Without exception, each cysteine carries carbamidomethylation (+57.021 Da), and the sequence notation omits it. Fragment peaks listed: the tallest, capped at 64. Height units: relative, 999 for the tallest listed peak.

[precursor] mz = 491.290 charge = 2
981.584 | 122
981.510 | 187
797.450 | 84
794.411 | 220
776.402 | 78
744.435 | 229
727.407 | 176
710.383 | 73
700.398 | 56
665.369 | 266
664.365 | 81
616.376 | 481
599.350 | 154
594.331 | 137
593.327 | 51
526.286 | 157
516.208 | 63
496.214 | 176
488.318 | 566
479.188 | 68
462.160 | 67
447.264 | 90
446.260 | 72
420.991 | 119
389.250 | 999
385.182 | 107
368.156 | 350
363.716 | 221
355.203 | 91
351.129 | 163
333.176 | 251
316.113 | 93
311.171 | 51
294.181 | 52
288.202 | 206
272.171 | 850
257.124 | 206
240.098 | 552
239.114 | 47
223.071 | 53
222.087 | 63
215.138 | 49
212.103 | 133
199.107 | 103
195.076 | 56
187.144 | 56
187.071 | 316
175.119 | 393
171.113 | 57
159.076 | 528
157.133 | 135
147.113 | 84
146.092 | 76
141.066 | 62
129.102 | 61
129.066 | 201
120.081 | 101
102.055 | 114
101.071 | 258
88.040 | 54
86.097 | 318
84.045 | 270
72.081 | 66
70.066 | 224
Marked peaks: y1 +R at 175.119 | y2 +P at 272.171 | y5 +IVD at 599.350 | y6 +T at 700.398 | y7 +P at 797.450 | a2 at 157.133 | imm(P) at 70.066 | imm(V) at 72.081 | imm(L/I) at 86.097 | imm(D) at 88.040
Suggested sequence: ALPTIVDPR (high)
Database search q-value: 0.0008; Species: Candidatus Nitrosocaldus; Residues the ladder does not order: A1-L2, I5-D7

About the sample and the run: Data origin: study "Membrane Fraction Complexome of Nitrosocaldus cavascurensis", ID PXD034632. Source organism: Candidatus Nitrosocaldus cavascurensis. Conditions of this sample: material: cell membrane fraction; medium: freshwater medium with 1 mM ammonium chloride and 1 mM pyruvate; setting: bioreactor batch culture at 68 °C, pH 7.0; extract: n-dodecyl-beta-D-maltoside solubilized membrane proteins, blue-native PAGE gel bands. The sample was digested using trypsin. Acquisition was done on Q Exactive HF. Processing: isotope clusters collapsed and converted to charge 1; other peaks left as measured.